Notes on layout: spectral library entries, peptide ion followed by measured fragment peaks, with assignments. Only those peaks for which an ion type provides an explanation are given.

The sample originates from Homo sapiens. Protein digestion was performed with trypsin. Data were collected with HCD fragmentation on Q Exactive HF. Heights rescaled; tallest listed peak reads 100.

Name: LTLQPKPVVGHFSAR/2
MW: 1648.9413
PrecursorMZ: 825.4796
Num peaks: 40
175.119 7 y1
187.144 11 a2
197.128 13 b2-H2O
215.139 22 b2
226.155 35 PK internal
242.150 15 LQ internal
310.212 26 b3-H2O
333.188 3 y3
343.198 6 TLQ internal
387.208 2 y7^2
438.272 3 b4-H2O
456.282 5 b4
480.257 3 y4
485.267 21 y9^2
490.274 2 PVVGH internal
521.346 2 PKPVV internal
549.316 4 y10^2
597.841 12 y11^2
598.343 12 y11^2 iso1
617.317 3 y5
652.865 9 y12-H2O^2
653.360 17 y12-NH3^2
674.336 12 y6
718.413 3 y13^2
718.911 4 y13^2 iso1
773.405 12 y7
816.480 2 precursor-H2O^2
816.968 8 precursor-NH3^2
872.479 3 y8
952.499 6 y9-NH3
969.526 92 y9
1097.619 8 y10
1176.667 2 y11-H2O
1177.653 5 y11-NH3
1194.674 100 y11
1305.710 3 y12-NH3
1306.722 3 y12-NH3 iso1
1322.730 5 y12
1435.820 2 y13
1436.817 2 y13 iso1
Conf.: 99%

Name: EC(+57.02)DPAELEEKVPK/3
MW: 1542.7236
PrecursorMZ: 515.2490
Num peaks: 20
129.102 80 y1-H2O
130.086 20 y1-NH3
147.113 40 y1
226.155 24 y2-H2O
244.165 100 y2
272.069 37 b2-H2O
284.125 16 DPA internal
298.140 31 PAE internal
343.234 14 y3
357.213 10 EKV internal
387.097 13 b3-H2O
413.164 11 DPAE internal
486.259 15 EEKV internal
570.319 34 y10^2
570.817 35 y10^2 iso1
600.374 15 y5
729.405 24 y6
842.503 18 y7
971.537 13 y8
1042.581 10 y9
Conf.: 99%

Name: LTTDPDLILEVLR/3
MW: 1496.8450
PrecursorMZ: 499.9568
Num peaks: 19
112.086 4 Imm-R-NH3
175.119 29 y1
187.144 5 a2
213.087 41 DP internal
215.140 18 b2
243.134 19 LE internal
271.176 6 y2-NH3
288.202 13 y2
326.169 28 PDL internal
342.202 5 DLI internal
387.272 39 y3
431.214 7 b4
439.254 15 PDLI internal
516.313 64 y4
629.399 100 y5
643.293 16 b6
738.361 6 b7-H2O
742.479 18 y6
756.373 13 b7
Conf.: 99%

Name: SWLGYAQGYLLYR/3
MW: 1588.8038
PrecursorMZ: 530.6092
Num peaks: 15
136.076 100 Imm-Y
159.092 7 Imm-W
175.119 24 y1
193.097 25 GY-CO internal
200.103 6 AQ internal
221.091 14 GY internal
246.123 39 a2
274.118 37 b2
334.176 12 LGY internal
338.181 26 y2
451.266 46 y3
564.352 55 y4
727.423 11 y5
784.440 57 y6
895.467 13 y7-NH3
Conf.: 99%

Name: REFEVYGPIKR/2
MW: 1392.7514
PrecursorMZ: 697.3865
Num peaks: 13
102.056 19 Imm-E
112.087 14 Imm-R-NH3
120.081 75 Imm-F
136.076 60 Imm-Y
157.109 17 y1-H2O
175.119 100 y1
481.225 15 b8-NH3^2
489.732 18 b8^2
661.332 13 b5
688.869 98 precursor-NH3^2
881.418 21 b7
1219.653 27 b10
1237.640 14 y10
Conf.: 95%